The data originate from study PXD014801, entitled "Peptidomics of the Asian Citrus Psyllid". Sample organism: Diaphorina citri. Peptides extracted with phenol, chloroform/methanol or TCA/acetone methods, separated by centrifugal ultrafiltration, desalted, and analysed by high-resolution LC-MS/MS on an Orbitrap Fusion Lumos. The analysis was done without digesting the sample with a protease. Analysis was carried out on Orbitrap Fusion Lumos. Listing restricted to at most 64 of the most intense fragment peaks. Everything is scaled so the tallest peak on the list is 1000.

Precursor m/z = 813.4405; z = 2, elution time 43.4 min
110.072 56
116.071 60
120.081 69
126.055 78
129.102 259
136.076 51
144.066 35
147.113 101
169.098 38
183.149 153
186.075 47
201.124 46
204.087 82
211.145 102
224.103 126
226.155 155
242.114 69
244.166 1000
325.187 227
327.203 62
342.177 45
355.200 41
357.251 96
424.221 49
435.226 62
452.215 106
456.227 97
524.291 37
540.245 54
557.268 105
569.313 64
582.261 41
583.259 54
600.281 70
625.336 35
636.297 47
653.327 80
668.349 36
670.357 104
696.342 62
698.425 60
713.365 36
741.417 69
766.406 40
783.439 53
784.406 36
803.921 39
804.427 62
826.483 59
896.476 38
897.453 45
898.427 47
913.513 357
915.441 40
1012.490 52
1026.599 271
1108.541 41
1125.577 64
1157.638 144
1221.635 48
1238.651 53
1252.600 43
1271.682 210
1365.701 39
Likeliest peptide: GSPLNMLSQNNLIPK 0.99
PTMs: none | Elemental formula: C70H120N20O22S | Cleavages seen: 11 of 14 | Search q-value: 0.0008 | Organism: Diaphorina citri | Residues the ladder does not order: G1-S2, N10-L12
Annotated peaks:
- y1-H2O, 129.102
- y1, 147.113
- internal PL-CO, 183.149
- internal LS, 201.124
- internal PL, 211.145
- b3-H2O, 224.103
- y2-H2O, 226.155
- b3, 242.114
- y2, 244.166
- internal PLN, 325.187
- a4, 327.203
- internal NNL, 342.177
- b4, 355.200
- y3, 357.251
- b5-NH3, 452.215
- internal PLNM, 456.227
- internal PLNML, 569.313
- b6-NH3, 583.259
- b6, 600.281
- b7-NH3, 696.342
- y6, 698.425
- b7, 713.365
- y13²⁺, 741.417
- precursor-H2O²⁺, 804.427
- y7, 826.483
- y8-NH3, 896.476
- y8, 913.513
- y9, 1026.599
- y10, 1157.638
- b12-NH3, 1252.600
- y11, 1271.682
- b13-NH3, 1365.701